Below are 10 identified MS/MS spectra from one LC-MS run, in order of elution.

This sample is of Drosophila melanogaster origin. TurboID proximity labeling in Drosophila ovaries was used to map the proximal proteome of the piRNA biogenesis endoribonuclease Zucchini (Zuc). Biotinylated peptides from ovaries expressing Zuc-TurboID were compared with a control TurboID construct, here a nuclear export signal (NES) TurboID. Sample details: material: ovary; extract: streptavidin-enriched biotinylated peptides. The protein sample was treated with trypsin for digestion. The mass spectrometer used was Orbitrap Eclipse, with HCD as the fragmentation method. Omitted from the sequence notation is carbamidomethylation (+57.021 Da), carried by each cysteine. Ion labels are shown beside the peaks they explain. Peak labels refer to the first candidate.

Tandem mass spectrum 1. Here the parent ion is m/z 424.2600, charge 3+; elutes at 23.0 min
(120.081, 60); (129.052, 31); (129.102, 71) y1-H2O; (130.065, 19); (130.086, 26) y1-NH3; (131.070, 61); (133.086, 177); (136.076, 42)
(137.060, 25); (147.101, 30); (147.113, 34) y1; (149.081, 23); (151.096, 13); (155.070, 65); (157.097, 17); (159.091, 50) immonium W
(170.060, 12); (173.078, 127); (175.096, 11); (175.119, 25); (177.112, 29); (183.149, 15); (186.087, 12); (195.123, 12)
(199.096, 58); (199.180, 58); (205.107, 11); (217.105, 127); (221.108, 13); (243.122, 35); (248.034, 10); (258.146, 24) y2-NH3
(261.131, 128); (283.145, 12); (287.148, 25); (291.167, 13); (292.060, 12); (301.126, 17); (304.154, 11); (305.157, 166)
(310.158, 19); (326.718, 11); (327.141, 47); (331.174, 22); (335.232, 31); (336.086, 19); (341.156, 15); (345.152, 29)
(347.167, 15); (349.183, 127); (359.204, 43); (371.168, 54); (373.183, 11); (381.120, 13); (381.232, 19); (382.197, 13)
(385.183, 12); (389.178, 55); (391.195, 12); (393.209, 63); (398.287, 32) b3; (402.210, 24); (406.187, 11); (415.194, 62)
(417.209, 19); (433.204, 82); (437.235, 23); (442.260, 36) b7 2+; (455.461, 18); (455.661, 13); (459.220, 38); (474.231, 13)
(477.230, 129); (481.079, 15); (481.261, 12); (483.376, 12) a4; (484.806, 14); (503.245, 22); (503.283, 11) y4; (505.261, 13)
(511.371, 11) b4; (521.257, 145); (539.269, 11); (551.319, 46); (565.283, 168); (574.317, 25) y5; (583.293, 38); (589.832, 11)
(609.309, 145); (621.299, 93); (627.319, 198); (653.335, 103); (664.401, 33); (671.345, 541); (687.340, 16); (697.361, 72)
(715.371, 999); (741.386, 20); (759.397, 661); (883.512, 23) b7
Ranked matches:
1. RLKIWADIQK	0.90
Formula: C59H99N17O14
Error: +1.9 ppm
Measured neutral mass: 1269.758 Da
Residues whose order the peaks leave open: R1-K3, I8-Q9

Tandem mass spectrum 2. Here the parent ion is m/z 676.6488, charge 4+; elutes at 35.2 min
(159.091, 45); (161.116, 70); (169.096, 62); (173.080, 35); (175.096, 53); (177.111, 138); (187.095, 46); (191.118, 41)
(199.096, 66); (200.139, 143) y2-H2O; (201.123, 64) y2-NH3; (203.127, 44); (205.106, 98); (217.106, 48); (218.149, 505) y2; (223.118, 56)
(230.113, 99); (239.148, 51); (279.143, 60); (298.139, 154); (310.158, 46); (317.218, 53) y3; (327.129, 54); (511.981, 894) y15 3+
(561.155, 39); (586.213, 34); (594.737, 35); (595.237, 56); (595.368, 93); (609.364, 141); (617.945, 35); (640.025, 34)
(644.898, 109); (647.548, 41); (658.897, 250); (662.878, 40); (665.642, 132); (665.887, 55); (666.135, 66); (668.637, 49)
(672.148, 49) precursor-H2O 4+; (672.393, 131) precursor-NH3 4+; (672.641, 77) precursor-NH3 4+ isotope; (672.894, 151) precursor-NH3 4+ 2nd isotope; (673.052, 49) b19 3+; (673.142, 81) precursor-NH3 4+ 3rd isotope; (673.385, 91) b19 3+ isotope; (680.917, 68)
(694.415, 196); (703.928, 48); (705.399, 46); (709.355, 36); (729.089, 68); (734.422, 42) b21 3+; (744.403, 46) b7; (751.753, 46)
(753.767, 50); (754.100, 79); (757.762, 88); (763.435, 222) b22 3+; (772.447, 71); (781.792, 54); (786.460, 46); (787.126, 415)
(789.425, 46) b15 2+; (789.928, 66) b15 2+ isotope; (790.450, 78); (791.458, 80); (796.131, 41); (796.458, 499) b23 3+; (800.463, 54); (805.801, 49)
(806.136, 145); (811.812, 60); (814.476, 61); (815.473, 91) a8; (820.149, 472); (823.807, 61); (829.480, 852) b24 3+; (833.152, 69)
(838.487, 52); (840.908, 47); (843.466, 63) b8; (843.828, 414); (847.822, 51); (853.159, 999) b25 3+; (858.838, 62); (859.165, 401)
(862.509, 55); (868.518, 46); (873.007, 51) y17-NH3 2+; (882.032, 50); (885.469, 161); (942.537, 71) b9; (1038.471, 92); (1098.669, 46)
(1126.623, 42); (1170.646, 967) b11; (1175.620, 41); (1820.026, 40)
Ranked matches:
1. TGLTNRTVVIDGRGHLLGRLASVVAK	0.90
Formula: C117H207N39O34
Error: -0.2 ppm
Species: Drosophila melanogaster
Measured neutral mass: 2702.566 Da
Residues whose order the peaks leave open: T1-T7, I10-D11, G12-H15, L16-R19, L20-A21

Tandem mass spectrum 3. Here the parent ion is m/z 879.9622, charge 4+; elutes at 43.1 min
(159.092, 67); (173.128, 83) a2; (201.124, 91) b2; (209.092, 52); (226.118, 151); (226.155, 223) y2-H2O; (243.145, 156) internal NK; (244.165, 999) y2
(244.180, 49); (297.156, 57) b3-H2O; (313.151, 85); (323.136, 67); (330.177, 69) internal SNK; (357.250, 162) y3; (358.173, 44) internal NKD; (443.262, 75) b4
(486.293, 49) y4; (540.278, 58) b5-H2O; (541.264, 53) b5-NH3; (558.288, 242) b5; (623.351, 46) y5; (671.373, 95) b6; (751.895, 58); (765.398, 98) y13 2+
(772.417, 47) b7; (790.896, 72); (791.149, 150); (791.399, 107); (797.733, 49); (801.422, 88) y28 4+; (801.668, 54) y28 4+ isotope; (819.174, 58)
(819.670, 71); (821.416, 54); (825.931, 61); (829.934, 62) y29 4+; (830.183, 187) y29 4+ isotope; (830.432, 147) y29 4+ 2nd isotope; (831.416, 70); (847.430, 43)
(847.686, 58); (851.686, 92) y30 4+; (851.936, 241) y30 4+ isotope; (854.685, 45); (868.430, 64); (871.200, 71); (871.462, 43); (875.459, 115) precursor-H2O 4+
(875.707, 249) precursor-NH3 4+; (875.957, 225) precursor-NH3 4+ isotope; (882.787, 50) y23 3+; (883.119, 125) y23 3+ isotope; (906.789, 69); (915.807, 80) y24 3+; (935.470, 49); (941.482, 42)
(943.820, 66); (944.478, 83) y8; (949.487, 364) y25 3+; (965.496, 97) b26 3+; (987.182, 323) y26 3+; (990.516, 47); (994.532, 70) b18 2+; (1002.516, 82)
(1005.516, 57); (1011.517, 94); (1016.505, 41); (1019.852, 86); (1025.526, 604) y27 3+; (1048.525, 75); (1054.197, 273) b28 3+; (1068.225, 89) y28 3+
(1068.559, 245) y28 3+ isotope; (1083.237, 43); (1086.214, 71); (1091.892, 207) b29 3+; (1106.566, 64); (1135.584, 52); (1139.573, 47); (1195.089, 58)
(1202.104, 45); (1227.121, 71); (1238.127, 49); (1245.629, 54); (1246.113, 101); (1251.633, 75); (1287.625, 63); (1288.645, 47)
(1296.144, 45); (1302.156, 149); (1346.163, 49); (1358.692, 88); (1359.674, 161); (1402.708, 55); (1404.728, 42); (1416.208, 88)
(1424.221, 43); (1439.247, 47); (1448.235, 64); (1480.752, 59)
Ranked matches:
1. LSNKDITVQIAYARIEGDRVVCAAYSHELPK	0.90
Formula: C154H250N44O48S
Error: +0.1 ppm
Measured neutral mass: 3515.820 Da
Residues whose order the peaks leave open: Q9-D18, R19-A23, A24-S26, P30-K31

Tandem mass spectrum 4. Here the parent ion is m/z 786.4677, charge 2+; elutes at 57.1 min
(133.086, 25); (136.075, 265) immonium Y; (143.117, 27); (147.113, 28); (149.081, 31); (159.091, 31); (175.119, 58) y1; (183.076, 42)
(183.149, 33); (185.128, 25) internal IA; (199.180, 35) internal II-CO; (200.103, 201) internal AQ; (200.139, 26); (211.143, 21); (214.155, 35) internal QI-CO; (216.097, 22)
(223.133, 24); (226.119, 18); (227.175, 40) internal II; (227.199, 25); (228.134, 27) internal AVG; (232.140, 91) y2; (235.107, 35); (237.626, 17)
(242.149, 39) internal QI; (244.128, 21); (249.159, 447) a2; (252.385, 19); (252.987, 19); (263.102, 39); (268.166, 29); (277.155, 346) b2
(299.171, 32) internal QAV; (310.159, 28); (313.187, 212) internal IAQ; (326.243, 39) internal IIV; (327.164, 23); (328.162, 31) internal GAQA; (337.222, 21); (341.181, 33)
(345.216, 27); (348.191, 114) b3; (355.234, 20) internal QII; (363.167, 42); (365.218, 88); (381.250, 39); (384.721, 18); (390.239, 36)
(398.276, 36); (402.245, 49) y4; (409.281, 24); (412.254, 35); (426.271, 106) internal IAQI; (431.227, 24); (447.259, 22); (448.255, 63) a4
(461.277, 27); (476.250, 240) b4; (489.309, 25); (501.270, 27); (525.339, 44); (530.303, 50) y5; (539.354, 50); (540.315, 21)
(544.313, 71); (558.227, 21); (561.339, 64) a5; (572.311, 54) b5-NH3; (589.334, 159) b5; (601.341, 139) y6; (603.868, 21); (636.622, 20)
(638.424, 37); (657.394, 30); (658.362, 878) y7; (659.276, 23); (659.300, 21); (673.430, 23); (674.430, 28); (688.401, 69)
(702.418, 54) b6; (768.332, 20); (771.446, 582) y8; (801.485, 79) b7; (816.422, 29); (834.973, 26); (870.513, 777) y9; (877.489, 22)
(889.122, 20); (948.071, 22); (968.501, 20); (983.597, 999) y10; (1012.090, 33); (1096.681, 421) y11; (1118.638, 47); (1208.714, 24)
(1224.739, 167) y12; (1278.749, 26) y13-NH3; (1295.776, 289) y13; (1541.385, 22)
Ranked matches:
1. YIAQIIVLGAQAVGR	0.99
Formula: C72H122N20O19
Error: +0.8 ppm
Species: Drosophila melanogaster
Measured neutral mass: 1570.921 Da
Residues whose order the peaks leave open: Y1-I2, A12-V13

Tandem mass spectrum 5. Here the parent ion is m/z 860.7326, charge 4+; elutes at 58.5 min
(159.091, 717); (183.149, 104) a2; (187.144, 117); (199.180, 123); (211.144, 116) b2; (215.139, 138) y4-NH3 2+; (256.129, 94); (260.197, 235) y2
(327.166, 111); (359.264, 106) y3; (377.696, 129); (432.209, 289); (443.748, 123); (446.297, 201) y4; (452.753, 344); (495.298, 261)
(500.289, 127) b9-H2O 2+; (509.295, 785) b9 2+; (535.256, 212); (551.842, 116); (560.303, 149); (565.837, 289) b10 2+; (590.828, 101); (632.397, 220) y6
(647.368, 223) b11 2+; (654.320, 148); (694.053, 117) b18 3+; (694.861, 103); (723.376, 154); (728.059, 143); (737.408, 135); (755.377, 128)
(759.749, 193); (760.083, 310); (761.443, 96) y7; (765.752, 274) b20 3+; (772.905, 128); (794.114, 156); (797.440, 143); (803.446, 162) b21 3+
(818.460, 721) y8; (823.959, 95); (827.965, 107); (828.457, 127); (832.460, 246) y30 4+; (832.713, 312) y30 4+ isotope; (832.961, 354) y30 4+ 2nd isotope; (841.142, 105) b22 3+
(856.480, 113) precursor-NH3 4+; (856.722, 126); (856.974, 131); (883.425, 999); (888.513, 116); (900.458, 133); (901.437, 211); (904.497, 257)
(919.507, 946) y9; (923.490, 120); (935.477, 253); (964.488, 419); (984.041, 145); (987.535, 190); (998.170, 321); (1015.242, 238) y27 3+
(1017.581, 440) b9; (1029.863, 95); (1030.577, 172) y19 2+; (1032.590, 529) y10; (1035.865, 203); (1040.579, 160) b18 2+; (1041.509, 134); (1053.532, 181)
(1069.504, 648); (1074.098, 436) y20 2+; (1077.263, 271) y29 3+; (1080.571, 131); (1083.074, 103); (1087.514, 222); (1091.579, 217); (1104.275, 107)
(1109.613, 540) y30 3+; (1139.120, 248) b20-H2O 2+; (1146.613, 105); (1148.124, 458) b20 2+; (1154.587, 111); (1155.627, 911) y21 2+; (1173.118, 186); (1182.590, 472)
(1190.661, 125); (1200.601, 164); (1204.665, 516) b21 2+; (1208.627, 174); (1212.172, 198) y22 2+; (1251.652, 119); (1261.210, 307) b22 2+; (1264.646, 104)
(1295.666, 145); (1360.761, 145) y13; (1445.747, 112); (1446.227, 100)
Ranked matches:
1. IPADIRITHIYSTTLRIDQSILTGESVSVIK	0.99
Formula: C153H259N41O48
Error: -2.1 ppm
Species: Drosophila melanogaster
Measured neutral mass: 3438.901 Da
Residues whose order the peaks leave open: A3-D4, I5-H9, T13-D18, Q19-S20, S26-V27, I30-K31

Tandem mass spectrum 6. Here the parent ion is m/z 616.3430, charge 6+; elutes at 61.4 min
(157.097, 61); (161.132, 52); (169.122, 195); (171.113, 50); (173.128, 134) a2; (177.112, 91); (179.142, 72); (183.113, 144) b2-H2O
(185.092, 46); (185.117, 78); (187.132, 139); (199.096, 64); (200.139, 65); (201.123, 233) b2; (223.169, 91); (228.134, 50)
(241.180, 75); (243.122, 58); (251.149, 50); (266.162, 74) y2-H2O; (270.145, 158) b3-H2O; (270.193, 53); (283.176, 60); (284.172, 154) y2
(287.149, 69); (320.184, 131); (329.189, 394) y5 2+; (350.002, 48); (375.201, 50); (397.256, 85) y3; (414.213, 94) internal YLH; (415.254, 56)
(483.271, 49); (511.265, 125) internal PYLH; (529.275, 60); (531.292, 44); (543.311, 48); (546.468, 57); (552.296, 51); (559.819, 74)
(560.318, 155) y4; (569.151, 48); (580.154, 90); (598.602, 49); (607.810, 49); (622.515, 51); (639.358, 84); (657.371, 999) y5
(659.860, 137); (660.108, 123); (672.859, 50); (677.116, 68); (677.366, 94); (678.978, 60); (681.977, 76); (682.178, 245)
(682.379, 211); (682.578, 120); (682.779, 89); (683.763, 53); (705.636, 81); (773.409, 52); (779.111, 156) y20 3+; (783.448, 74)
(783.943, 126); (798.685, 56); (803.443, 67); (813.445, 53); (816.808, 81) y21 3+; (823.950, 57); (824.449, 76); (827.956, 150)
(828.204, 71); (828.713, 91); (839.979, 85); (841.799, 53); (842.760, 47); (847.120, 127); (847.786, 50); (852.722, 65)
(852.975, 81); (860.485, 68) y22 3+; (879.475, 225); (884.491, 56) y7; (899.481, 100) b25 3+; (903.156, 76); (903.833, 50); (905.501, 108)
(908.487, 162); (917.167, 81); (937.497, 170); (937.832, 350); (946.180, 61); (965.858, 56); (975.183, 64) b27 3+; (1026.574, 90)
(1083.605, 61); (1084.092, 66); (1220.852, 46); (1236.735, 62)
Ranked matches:
1. ISSPTGSKDLQMINISLRVLSRPDSLNLPYLHK	0.90
Formula: C163H274N46O49S
Error: +1.6 ppm
Species: Drosophila melanogaster
Measured neutral mass: 3692.014 Da
Residues whose order the peaks leave open: I1-S2, S3-Q11, N14-S25, H32-K33

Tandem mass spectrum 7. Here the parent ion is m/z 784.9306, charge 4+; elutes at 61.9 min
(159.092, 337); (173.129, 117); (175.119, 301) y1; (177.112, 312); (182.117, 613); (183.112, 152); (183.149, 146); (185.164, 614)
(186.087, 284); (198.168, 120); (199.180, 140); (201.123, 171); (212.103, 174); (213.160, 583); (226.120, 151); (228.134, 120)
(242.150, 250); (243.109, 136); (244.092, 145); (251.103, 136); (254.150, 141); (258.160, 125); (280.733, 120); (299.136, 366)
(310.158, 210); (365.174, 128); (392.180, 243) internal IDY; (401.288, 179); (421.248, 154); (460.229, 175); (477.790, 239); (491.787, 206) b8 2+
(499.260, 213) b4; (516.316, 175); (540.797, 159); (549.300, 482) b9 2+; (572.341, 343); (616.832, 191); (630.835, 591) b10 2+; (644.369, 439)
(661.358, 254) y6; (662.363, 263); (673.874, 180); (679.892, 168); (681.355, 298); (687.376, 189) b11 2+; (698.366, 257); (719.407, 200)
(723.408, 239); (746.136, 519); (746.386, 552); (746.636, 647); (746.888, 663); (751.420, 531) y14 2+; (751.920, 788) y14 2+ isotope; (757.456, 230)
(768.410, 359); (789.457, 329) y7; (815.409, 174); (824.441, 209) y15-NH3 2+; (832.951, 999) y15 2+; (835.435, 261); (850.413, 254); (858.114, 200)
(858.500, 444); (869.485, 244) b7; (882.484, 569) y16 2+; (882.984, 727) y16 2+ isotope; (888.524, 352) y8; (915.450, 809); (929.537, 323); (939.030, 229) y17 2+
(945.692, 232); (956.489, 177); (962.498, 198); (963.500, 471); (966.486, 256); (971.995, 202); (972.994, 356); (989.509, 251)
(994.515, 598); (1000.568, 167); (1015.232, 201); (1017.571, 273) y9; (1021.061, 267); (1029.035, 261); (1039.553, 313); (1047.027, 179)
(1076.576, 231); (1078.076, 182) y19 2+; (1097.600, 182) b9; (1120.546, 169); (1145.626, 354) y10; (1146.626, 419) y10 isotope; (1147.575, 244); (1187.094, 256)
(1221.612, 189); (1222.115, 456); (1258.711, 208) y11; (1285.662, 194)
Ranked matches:
1. NRLDKELIDYIVYGSVIQEVKTSNIAR	0.99
Formula: C139H230N38O44
Error: +0.2 ppm
Species: Drosophila melanogaster
Measured neutral mass: 3135.693 Da
Residues whose order the peaks leave open: N1-D4, K5-L7, G14-V16, T22-A26
Apparently also in the isolation window: VLYPNDNFFEGKELRLKQEYFMCAATLQDIIR [z=5] - 213.160 is b2; 401.288 is y3; 516.316 is y4; 644.369 is y5; 757.456 is y6; 858.500 is y7; 929.537 is y8

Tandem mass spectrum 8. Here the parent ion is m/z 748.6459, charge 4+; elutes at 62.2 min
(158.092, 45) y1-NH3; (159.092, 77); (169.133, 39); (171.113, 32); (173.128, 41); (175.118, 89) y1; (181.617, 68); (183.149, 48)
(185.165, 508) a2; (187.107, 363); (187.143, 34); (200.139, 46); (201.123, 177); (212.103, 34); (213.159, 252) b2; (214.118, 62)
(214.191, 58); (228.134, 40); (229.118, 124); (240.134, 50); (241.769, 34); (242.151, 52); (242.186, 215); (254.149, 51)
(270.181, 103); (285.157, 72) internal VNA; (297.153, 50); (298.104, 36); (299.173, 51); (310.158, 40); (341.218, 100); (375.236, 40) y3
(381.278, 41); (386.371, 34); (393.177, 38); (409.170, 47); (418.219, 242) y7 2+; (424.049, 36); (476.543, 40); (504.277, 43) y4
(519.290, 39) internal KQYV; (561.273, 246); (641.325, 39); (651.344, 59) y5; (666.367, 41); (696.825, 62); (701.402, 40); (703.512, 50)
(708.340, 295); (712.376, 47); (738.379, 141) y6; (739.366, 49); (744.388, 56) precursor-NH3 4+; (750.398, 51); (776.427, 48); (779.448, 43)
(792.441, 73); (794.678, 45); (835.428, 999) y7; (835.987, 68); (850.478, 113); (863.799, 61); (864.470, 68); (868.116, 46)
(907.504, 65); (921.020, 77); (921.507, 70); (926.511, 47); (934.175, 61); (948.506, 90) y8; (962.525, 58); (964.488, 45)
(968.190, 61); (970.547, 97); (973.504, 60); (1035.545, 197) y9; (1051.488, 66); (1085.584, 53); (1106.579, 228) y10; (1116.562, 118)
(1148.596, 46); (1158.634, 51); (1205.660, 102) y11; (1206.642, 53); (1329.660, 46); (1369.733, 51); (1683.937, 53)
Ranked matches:
1. IVVNAAEGVTHEFKQYVASLPSFESIR	0.90
Formula: C136H211N35O41
Error: +1.4 ppm
Species: Drosophila melanogaster
Measured neutral mass: 2990.554 Da
Residues whose order the peaks leave open: I1-V2, V3-Y16, S25-I26

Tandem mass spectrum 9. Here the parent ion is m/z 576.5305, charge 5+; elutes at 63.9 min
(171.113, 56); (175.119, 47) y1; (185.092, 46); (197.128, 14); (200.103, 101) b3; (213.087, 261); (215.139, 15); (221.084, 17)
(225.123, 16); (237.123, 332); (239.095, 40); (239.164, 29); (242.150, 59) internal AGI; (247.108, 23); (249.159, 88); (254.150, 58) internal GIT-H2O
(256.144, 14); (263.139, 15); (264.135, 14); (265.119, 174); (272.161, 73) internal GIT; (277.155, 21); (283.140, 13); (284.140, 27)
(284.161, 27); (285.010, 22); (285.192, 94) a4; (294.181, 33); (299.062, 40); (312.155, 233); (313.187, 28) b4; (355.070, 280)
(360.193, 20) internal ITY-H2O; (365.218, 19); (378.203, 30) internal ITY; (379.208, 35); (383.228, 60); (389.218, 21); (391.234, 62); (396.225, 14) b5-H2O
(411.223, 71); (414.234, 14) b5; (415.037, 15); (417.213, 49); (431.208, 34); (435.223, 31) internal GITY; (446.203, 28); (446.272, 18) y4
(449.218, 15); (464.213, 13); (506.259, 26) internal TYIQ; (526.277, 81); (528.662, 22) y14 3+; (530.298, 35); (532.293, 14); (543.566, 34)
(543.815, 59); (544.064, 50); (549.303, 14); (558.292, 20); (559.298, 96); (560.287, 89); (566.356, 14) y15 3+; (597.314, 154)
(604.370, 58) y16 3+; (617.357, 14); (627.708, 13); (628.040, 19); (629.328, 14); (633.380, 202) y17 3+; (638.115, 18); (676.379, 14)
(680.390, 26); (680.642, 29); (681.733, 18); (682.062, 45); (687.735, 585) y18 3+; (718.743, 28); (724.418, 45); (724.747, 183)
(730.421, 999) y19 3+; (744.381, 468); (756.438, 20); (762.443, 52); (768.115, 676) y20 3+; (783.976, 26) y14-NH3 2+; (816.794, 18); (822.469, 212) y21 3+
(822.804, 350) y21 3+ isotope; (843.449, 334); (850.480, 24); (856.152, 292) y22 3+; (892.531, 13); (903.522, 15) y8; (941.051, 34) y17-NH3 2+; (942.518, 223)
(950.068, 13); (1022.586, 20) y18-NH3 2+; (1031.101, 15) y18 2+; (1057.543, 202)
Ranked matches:
1. AAGITYIQYSNIAARILRESLKTGLR	0.99
Formula: C128H216N38O37
Error: -1.0 ppm
Species: Drosophila melanogaster
Measured neutral mass: 2877.616 Da
Residues whose order the peaks leave open: A1-G3, A13-R18, E19-K22, T23-L25

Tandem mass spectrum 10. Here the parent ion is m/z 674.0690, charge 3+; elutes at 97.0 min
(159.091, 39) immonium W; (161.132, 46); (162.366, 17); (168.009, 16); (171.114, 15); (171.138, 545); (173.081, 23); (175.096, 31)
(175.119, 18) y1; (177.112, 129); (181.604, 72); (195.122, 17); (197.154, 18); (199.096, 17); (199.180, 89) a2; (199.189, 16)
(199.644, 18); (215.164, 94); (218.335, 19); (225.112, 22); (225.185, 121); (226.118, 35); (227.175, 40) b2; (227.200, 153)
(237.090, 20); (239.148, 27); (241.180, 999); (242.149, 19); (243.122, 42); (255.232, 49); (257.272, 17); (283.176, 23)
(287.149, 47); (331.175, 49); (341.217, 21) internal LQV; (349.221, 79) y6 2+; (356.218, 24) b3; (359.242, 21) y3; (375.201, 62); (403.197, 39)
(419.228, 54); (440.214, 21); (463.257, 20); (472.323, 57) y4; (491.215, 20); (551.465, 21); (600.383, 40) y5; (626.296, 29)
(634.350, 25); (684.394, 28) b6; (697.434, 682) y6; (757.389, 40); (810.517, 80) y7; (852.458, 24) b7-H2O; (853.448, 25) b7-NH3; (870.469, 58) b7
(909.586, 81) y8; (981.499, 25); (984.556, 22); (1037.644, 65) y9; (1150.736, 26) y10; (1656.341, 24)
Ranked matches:
1. LIEINTWLQVIPQLIAR	0.99
Formula: C95H158N24O24
Error: -1.4 ppm
Measured neutral mass: 2019.185 Da
Residues whose order the peaks leave open: I4-T6, I15-A16